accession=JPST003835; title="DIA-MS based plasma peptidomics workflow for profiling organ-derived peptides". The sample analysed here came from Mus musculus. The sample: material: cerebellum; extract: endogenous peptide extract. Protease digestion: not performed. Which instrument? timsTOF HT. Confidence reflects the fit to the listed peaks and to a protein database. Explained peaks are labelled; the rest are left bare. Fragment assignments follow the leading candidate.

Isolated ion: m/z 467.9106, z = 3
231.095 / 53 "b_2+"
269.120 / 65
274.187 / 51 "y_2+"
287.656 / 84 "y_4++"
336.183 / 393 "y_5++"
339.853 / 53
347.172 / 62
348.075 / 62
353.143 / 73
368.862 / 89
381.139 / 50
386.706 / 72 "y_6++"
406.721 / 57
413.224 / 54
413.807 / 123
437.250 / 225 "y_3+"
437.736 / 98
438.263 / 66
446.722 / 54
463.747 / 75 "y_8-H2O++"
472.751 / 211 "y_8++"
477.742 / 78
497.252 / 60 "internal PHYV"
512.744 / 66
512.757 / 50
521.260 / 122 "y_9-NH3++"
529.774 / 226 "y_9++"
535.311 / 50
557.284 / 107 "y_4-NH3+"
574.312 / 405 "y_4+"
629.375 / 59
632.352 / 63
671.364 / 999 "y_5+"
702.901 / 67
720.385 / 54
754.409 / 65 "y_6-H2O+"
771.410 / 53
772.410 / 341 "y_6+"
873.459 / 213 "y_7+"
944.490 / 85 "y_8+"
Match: ETLNATTPHYVR
Certainty: almost certain, 99%
Modifications: none | Molecular formula: C61H96N18O20 | Calculated mass: 1400.7048 Da | Error: +3.7 ppm | Order not fixed by the main ion series: E1-T2, V11-R12